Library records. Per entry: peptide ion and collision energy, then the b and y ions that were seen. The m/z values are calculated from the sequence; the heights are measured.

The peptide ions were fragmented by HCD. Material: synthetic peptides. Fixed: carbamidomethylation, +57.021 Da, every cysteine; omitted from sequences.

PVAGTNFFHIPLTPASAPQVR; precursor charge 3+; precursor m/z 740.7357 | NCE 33
175.119 : 0.24 (y1)
197.128 : 0.54 (b2)
268.166 : 0.23 (b3)
325.187 : 0.10 (b4)
413.233 : 0.19 (y8 2+)
463.756 : 0.11 (y9 2+)
486.240 : 0.55 (b9 2+)
499.299 : 0.16 (y4)
540.278 : 0.08 (b6)
542.782 : 0.12 (b10 2+)
568.825 : 0.05 (y11 2+)
570.336 : 0.09 (y5)
591.309 : 0.03 (b11 2+)
625.367 : 0.03 (y12 2+)
657.368 : 0.23 (y6)
687.346 : 0.10 (b7)
728.405 : 0.17 (y7)
825.458 : 1.00 (y8)
834.414 : 0.17 (b8)
861.454 : 0.08 (b17 2+)
926.505 : 0.19 (y9)
971.473 : 0.25 (b9)
977.021 : 0.04 (y18 2+)
1039.589 : 0.08 (y10)
1084.557 : 0.17 (b10)
1136.642 : 0.91 (y11)
1249.726 : 0.06 (y12)

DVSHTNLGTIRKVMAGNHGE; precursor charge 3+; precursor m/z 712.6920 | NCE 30
148.060 : 0.75 (y1)
215.103 : 0.26 (b2)
342.141 : 0.33 (y3)
439.194 : 0.19 (b4)
606.319 : 0.43 (y11 2+)
685.354 : 0.23 (y13 2+)
798.917 : 0.37 (y15 2+)
840.946 : 0.36 (b16 2+)
849.441 : 1.00 (y16 2+)
897.968 : 0.26 (b17 2+)
917.971 : 0.30 (y17 2+)

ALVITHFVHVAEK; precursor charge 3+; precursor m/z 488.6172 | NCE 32
147.113 : 0.27 (y1)
185.128 : 1.00 (b2)
276.155 : 0.18 (y2)
284.197 : 0.18 (b3)
292.164 : 0.03 (y5 2+)
341.698 : 0.01 (y6 2+)
347.193 : 0.36 (y3)
397.281 : 0.01 (b4)
415.232 : 0.03 (y7 2+)
446.261 : 0.20 (y4)
483.761 : 0.79 (y8 2+)
498.329 : 0.01 (b5)
509.795 : 0.02 (b9 2+)
534.285 : 0.84 (y9 2+)
559.329 : 0.02 (b10 2+)
583.320 : 0.24 (y5)
590.827 : 0.49 (y10 2+)
635.388 : 0.01 (b6)
640.362 : 0.57 (y11 2+)
682.388 : 0.23 (y6)
696.904 : 0.04 (y12 2+)
782.456 : 0.01 (b7)
829.457 : 0.39 (y7)
881.524 : 0.01 (b8)
966.516 : 0.12 (y8)
1067.563 : 0.13 (y9)
1180.647 : 0.01 (y10)

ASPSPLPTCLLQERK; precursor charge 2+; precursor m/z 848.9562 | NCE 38
147.113 : 0.03 (y1)
159.076 : 0.03 (b2)
256.129 : 0.03 (b3)
303.214 : 0.09 (y2)
343.161 : 0.04 (b4)
432.257 : 0.02 (y3)
440.214 : 0.02 (b5)
473.761 : 0.04 (y7 2+)
524.284 : 0.04 (y8 2+)
560.315 : 0.07 (y4)
572.811 : 0.35 (y9 2+)
629.353 : 0.03 (y10 2+)
673.399 : 0.07 (y5)
677.879 : 0.05 (y11 2+)
721.395 : 0.02 (y12 2+)
786.483 : 0.06 (y6)
946.514 : 0.10 (y7)
1047.562 : 0.13 (y8)
1144.614 : 1.00 (y9)
1257.698 : 0.09 (y10)
1354.751 : 0.31 (y11)
1441.783 : 0.09 (y12)
1538.836 : 0.02 (y13)

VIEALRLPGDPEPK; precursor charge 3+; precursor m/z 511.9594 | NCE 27
147.113 : 0.01 (y1)
213.160 : 0.18 (b2)
235.634 : 0.01 (y4 2+)
244.166 : 0.27 (y2)
341.716 : 0.01 (b6 2+)
342.202 : 0.02 (b3)
370.185 : 0.01 (y7 2+)
373.208 : 0.01 (y3)
413.239 : 0.01 (b4)
470.261 : 0.49 (y4)
504.777 : 0.01 (y9 2+)
532.809 : 0.01 (b10 2+)
561.319 : 0.04 (y10 2+)
581.335 : 0.01 (b11 2+)
596.838 : 0.16 (y11 2+)
642.309 : 0.01 (y6)
661.359 : 1.00 (y12 2+)
682.425 : 0.01 (b6)
717.901 : 0.19 (y13 2+)
739.362 : 0.03 (y7)
795.509 : 0.01 (b7)
852.446 : 0.42 (y8)
1064.610 : 0.01 (b10)

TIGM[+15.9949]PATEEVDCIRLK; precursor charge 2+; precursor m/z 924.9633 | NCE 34
147.113 : 0.10 (y1)
215.139 : 0.23 (b2)
272.160 : 0.77 (b3)
416.298 : 0.15 (y3)
419.196 : 0.16 (b4)
689.413 : 0.34 (y5)
715.869 : 0.36 (y12 2+)
804.440 : 0.10 (y6)
903.508 : 0.22 (y7)
1032.551 : 0.26 (y8)
1161.593 : 0.27 (y9)
1262.641 : 0.33 (y10)
1430.731 : 1.00 (y12)

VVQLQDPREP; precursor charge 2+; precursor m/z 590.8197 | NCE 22
199.144 : 0.28 (b2)
327.203 : 0.65 (b3)
440.287 : 0.15 (b4)
491.751 : 1.00 (y8 2+)
498.267 : 0.79 (y4)
533.288 : 0.18 (b9 2+)
568.345 : 0.25 (b5)
613.294 : 0.46 (y5)
683.372 : 0.31 (b6)
741.353 : 0.74 (y6)
854.437 : 0.59 (y7)
982.495 : 0.45 (y8)